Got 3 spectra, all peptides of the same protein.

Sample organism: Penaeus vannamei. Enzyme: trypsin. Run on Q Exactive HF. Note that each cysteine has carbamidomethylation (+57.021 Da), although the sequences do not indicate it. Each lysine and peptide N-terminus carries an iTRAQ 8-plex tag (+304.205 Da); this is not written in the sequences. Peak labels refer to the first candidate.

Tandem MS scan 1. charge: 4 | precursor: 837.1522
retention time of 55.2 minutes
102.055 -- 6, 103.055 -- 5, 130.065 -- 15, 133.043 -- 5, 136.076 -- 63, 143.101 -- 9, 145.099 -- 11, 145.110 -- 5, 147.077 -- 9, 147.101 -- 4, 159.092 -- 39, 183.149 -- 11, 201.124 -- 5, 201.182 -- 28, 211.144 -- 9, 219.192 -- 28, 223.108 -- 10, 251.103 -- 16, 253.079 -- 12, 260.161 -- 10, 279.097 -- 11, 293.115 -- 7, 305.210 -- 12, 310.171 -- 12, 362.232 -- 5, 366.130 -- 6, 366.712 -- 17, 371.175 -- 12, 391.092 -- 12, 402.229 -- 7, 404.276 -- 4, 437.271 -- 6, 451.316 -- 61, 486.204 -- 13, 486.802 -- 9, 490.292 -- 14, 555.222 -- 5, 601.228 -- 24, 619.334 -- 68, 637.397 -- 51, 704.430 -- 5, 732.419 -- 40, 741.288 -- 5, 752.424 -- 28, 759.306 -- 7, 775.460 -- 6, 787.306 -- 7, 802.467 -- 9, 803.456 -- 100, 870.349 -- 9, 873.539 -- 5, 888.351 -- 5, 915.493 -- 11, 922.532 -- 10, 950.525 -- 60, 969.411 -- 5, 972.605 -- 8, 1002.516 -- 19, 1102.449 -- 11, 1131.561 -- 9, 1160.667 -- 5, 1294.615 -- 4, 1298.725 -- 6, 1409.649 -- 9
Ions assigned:
| m/z | ion |
|---|---|
| 451.316 | y1 |
| 637.397 | y2 |
| 752.424 | y3 |
| 915.493 | y4 |
| 1002.516 | y5 |
| 1131.561 | y6 |
| 1294.615 | y7 |
| 1409.649 | y8 |
| 362.232 | b1 |
| 490.292 | b2 |
| 619.334 | b3 |
| 732.419 | b4 |
| 803.456 | b5 |
| 950.525 | b6 |
| 1160.667 | b8 |
| 775.460 | a5 |
| 922.532 | a6 |
| 183.149 | int(PL-CO) |
| 201.124 | int(TV) |
| 211.144 | int(PL) |
| 223.108 | int(SY-CO) |
| 251.103 | int(SY) |
| 279.097 | int(DY) |
| 293.115 | int(YE) |
| 366.130 | int(SYD) |
| 371.175 | int(PLC) |
| 391.092 | int(CDD) |
| 486.204 | int(PLCD) |
| 601.228 | int(PLCDD) |
| 787.306 | int(PLCDDW) |
| 102.055 | imm(E) |
| 133.043 | imm(C(cam)) |
| 136.076 | imm(Y) |
| 159.092 | imm(W) |
| 305.210 | intact tag |
Shortlist: {"GQELAFPLCDDWTVDYESYDWK": "very strong, 99%"}

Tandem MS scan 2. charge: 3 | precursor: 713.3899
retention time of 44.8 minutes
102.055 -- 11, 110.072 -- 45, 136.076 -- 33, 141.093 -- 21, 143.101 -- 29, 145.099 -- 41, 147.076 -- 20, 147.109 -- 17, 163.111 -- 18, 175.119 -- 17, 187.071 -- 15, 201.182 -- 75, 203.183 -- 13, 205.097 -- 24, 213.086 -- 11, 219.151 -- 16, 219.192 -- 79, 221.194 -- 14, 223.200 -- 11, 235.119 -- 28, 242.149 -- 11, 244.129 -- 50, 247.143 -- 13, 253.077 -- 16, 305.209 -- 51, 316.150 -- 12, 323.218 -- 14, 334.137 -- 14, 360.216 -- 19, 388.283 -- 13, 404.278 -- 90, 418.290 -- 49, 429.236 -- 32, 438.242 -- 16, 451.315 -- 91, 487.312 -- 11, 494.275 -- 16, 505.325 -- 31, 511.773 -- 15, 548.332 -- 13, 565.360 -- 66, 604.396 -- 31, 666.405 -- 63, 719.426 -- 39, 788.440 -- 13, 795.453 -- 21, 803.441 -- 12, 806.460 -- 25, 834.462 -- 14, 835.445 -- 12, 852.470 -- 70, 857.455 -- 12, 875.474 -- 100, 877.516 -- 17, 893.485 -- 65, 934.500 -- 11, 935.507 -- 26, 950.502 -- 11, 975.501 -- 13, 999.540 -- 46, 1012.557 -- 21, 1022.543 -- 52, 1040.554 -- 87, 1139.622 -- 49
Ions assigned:
| m/z | ion |
|---|---|
| 451.315 | y1 |
| 565.360 | y2 |
| 666.405 | y3 |
| 795.453 | y4 |
| 852.470 | y5 |
| 999.540 | y6 |
| 404.278 | b1 |
| 505.325 | b2 |
| 604.396 | b3 |
| 719.426 | b4 |
| 806.460 | b5 |
| 893.485 | b6 |
| 1040.554 | b7 |
| 1139.622 | b8 |
| 548.332 | y2-NH3 |
| 834.462 | y5-H2O |
| 835.445 | y5-NH3 |
| 487.312 | b2-H2O |
| 788.440 | b5-H2O |
| 875.474 | b6-H2O |
| 1022.543 | b7-H2O |
| 1012.557 | a7 |
| 187.071 | int(GE) |
| 205.097 | int(FG) |
| 247.143 | int(FV) |
| 316.150 | int(TVD) |
| 334.137 | int(FGE) |
| 102.055 | imm(E) |
Shortlist: {"VTVDSSFVFGETNK": "very strong, 99%"}

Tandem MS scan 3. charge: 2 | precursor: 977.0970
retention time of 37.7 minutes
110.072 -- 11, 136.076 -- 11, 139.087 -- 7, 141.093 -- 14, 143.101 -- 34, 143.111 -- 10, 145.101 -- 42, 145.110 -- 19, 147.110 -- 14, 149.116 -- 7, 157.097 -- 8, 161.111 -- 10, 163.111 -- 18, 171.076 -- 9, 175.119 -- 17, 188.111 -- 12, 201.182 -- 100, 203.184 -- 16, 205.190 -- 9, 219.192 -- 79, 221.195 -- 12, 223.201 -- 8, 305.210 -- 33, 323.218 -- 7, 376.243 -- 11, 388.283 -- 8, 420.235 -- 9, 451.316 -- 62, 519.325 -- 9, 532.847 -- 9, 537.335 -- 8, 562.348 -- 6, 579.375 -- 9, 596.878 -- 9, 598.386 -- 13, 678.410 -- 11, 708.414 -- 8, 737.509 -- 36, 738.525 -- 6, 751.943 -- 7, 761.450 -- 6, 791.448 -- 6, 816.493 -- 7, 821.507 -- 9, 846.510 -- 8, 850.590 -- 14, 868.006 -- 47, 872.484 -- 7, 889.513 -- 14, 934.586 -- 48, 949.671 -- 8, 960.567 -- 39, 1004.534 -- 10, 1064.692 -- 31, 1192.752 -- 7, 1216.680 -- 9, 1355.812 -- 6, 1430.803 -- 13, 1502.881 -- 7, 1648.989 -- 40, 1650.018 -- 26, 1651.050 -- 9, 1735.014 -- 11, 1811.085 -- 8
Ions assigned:
| m/z | ion |
|---|---|
| 451.316 | y1 |
| 598.386 | y2 |
| 761.450 | y3 |
| 889.513 | y4 |
| 1004.534 | y5 |
| 1216.680 | y7 |
| 737.509 | b1 |
| 850.590 | b2 |
| 949.671 | b3 |
| 1064.692 | b4 |
| 532.847 | b4 2+ |
| 1192.752 | b5 |
| 596.878 | b5 2+ |
| 1355.812 | b6 |
| 678.410 | b6 2+ |
| 1502.881 | b7 |
| 751.943 | b7 2+ |
| 872.484 | y4-NH3 |
| 136.076 | imm(Y) |
| 305.210 | intact tag |
Shortlist: {"KLVDQYFK": "very strong, 99%"}

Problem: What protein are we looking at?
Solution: Elongation factor 1-gamma (C7M84_022687, A0A3R7NDA8).

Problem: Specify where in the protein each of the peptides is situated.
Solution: VTVDSSFVFGETNK (28-41), GQELAFPLCDDWTVDYESYDWK (366-387), KLVDQYFK (398-405).

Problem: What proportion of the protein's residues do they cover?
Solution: 44 out of 423 residues (10%).